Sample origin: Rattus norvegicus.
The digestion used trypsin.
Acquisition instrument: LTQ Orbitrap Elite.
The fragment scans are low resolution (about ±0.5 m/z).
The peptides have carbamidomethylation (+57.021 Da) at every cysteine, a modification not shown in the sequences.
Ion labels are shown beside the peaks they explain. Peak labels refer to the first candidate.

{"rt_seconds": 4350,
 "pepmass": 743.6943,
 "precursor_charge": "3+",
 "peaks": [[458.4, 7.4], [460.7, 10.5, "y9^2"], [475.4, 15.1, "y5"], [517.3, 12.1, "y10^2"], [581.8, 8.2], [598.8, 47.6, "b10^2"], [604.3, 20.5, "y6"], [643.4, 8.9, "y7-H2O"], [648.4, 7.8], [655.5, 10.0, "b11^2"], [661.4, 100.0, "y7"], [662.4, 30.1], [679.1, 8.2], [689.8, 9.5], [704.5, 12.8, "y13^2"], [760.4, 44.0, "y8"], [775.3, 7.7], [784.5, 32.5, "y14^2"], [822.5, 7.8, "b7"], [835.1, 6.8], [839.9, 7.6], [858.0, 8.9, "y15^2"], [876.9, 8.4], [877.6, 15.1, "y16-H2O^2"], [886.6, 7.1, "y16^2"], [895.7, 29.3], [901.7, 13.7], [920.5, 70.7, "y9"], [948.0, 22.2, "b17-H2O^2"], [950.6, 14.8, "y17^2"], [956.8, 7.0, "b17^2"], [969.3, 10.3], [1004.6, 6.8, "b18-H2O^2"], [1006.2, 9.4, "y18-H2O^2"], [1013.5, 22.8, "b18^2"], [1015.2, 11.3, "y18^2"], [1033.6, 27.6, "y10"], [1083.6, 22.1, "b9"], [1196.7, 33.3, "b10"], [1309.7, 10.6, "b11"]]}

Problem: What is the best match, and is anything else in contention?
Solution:
* SIEQGFCFNILCVGETGIGK | 0.99